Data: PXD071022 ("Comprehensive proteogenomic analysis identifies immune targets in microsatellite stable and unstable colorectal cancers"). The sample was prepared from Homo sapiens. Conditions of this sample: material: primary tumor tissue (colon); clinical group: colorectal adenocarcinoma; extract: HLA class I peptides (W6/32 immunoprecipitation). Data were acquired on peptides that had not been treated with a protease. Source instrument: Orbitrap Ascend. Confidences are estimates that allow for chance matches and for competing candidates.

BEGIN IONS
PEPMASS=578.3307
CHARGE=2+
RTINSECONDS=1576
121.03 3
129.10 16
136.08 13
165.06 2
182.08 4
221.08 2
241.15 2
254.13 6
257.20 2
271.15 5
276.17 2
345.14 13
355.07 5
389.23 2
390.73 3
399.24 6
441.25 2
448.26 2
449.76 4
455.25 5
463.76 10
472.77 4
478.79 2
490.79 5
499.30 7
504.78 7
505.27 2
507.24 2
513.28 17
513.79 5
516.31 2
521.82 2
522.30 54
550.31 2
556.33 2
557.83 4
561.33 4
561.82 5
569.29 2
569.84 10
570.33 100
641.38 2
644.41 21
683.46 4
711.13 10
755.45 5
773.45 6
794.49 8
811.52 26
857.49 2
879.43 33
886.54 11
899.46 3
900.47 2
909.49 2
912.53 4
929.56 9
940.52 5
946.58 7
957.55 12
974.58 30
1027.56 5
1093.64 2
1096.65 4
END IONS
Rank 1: KKKANLQYY
Posterior probability: 0.99
PTMs: none
Elemental formula: C54H86N14O14
Calculated mass: 1154.6448 Da
Mass error: +1.8 ppm
Explained intensity: 23%
Cleavages seen: 5 of 8
Organism: Homo sapiens
Residues whose order the peaks leave open: K3-L6
Peak labels: 136.08 is immonium Y, 182.08 is y1, 257.20 is b2, 345.14 is y2, 478.79 is b8-H2O++, 683.46 is b6, 794.49 is b7-NH3, 811.52 is b7, 899.46 is y7, 946.58 is a8, 957.55 is b8-NH3, 974.58 is b8, 1027.56 is y8
Further peaks fit a co-eluting peptide: NRIEKREVL [z=2] - 271.15 is b2, 513.28 is b4, 516.31 is y4, 641.38 is b5, 644.41 is y5, 773.45 is y6, 886.54 is y7